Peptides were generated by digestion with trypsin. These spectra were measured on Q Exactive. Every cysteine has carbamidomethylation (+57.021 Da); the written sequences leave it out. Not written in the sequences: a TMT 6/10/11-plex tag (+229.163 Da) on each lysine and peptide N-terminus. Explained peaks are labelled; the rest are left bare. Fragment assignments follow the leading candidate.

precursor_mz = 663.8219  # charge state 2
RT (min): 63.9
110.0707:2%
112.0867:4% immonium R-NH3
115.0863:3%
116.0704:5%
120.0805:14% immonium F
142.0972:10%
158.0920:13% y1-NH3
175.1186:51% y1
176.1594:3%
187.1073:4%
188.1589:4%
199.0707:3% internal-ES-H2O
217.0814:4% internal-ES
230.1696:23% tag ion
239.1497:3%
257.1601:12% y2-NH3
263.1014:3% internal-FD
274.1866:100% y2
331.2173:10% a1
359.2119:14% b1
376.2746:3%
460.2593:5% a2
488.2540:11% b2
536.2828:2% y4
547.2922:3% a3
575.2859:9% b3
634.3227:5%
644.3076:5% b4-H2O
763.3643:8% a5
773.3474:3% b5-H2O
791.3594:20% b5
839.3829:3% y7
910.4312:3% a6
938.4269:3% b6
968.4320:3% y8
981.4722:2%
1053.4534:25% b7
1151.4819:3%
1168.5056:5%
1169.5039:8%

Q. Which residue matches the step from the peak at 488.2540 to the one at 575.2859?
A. Delta = 87.0319; match: serine (S) (residue mass 87.0320).

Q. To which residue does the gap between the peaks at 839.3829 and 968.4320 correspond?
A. For a gap of 129.0491, the match is glutamate (E), with residue mass 129.0426.

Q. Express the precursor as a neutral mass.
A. Result 1325.629 Da; calc: (m/z − 1.00728) × 2.

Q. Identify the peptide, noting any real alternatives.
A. {"EESSEFDVR": "firm"}